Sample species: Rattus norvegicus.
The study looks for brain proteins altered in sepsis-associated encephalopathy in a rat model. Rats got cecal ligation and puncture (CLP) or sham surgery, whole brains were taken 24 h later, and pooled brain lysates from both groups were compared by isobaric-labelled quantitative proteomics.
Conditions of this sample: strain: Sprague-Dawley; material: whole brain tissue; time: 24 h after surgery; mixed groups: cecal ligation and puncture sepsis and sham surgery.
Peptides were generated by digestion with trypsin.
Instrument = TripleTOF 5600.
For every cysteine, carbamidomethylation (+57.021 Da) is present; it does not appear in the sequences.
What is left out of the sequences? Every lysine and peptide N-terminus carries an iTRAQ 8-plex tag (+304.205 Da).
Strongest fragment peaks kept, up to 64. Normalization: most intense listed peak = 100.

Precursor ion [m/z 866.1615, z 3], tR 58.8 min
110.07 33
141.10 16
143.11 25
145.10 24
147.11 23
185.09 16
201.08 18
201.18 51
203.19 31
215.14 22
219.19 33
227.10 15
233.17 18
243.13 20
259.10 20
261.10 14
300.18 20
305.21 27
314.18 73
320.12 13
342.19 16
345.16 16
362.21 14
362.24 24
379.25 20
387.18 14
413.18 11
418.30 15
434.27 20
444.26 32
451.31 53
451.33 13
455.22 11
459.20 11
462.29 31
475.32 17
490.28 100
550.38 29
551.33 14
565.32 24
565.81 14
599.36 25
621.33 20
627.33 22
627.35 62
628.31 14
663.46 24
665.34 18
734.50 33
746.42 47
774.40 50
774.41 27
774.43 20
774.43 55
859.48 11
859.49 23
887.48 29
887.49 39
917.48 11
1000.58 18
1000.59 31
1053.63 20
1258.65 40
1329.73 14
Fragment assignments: 110.07 immonium H; 305.21 intact tag; 314.18 b3^2; 362.24 b1; 387.18 internal ITGD; 444.26 b5^2; 462.29 a2; 550.38 y2; 565.32 b7^2; 599.36 a3; 621.33 b8-NH3^2; 627.35 b3; 663.46 y3; 734.50 y4; 746.42 a4; 774.43 b4; 887.49 b5; 1000.59 b6; 1053.63 y7; 1329.73 b9
What it could be:
#1 GQHFILEEAITGDFALVK, 99%
PTMs: only the fixed ones
Theoretical neutral mass: 2595.4522 Da
Mass error: +4.0 ppm
Intensity explained: 37%
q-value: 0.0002
Precursor neutral mass: 2595.463 Da
Order taken from the database: Q2-H3, E8-A9, I10-T11, G12-F14, V17-K18